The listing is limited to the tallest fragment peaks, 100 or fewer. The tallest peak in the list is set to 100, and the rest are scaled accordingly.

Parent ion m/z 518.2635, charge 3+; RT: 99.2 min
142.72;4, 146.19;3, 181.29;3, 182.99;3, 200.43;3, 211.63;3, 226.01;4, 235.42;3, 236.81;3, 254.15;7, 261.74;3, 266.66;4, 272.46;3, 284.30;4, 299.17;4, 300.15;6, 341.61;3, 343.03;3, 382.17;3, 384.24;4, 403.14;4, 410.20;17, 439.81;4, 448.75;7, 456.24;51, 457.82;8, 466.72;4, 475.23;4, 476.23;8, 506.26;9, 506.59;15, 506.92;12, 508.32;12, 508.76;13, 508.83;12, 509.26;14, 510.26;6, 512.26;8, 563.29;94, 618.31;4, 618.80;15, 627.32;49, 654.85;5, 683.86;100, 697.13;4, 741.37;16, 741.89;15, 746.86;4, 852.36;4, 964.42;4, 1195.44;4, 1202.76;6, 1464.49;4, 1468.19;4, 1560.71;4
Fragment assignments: 384.24 is y6++, 448.75 is y7++ +E, 506.26 is y8++ +D, 563.29 is y9++ +N, 627.32 is y10++ +Q, 683.86 is y11++ +L, 456.24 is y11+++, 741.37 is y12++ +D, 300.15 is b3 +ADL, 618.31 is y10-H2O++, 618.80 is y10-NH3++, 410.20 is b4-H2O, 512.26 is p-H2O+++
Likeliest peptide: ADLQNDEVAFRKF (0.99)
Elemental formula: C69H105N19O22 | Monoisotopic mass: 1551.7682 Da | Mass error: +0.3 ppm | Share of listed intensity explained: 61% | Backbone bonds with an ion: 7 of 12 | From protein: Small ribosomal subunit protein eS1 (RPS3A, P61247) | Protein positions: 72-84 | Organism: Homo sapiens

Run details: The sample comes from Homo sapiens. Recorded for this sample: material: peripheral blood mononuclear cells; clinical group: acute myeloid leukemia; extract: HLA-bound peptides (immunoprecipitation). No protease was added before measurement. Fragment ions were generated by CID.